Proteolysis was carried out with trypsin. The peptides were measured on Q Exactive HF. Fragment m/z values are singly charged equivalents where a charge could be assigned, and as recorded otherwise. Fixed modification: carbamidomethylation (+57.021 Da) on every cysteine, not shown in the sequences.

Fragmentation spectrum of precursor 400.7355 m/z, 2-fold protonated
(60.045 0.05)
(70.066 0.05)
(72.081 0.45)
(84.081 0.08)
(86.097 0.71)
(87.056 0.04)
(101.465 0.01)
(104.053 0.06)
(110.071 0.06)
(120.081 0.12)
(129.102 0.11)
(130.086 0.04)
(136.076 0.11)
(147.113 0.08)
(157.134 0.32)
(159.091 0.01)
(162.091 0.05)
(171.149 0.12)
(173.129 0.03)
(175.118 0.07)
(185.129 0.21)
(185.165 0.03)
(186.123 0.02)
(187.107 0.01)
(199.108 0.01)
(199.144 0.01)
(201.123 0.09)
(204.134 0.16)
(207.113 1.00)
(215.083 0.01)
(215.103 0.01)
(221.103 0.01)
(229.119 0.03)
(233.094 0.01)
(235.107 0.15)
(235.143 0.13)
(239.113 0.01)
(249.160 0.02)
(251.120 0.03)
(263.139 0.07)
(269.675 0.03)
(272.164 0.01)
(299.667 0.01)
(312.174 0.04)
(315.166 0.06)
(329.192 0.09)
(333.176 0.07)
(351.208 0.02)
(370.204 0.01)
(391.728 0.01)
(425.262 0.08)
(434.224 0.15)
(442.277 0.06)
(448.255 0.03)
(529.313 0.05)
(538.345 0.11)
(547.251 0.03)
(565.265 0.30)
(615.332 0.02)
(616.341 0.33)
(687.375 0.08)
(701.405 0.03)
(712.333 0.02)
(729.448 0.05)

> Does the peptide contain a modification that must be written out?
No reportable modification.

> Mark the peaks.
175.12 y1 +R, 329.19 y3 +GP, 442.28 y4 +L, 529.31 y5 +S, 616.34 y6 +S, 687.38 y7 +A, 185.13 b2 +LA, 272.16 b3 +S, 299.67 y6-H2O++, 157.13 a2, 391.73 precursor-H2O++, 60.05 immonium S, 70.07 immonium P, 86.10 immonium L/I

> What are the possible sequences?
LASSLGPR (confidence 0.99)

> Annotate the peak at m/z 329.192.
The peak at m/z 329.192 is assigned to y3, which represents the last 3 residues (GPR), charge 1+.

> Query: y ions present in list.
y1, y3, y4, y5, y6 and y7.

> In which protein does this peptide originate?
Vacuolar protein sorting-associated protein 53 A (VPS53, Q0WQF4), residues 627 to 634 (shared; other genes: 3).

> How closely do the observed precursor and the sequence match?
The theoretical m/z is 400.7349, which gives an error of +1.6 ppm.